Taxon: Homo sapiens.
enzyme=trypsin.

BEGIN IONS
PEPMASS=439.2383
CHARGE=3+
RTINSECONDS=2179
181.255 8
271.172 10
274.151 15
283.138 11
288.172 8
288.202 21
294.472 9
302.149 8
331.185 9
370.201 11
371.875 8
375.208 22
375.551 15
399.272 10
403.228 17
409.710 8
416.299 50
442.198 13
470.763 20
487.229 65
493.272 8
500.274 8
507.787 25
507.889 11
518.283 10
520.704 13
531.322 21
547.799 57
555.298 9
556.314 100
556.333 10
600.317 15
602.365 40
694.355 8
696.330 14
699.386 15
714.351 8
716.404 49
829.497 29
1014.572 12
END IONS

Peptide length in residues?
Residues: 11.

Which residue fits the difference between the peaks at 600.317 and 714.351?
The gap comes to 114.034. The residue that fits is asparagine (N), residue mass 114.043.

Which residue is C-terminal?
Lysine (K).

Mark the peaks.
274.151 (a2) | 283.138 (internal PGQ) | 302.149 (b2) | 399.272 (y3-NH3) | 416.299 (y3) | 470.763 (y8-NH3 2+) | 487.229 (b4) | 507.787 (y9 2+) | 531.322 (y4) | 547.799 (y10-NH3 2+) | 556.314 (y10 2+) | 600.317 (b5) | 602.365 (y5) | 699.386 (y6-NH3) | 714.351 (b6) | 716.404 (y6) | 829.497 (y7) | 1014.572 (y9)

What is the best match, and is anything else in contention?
[Carbamidomethyl]-FPGQLNADLRK, 90%

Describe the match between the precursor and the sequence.
m/z (calc) = 439.2421; error = -8.6 ppm.

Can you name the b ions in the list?
b2, b4, b5 and b6.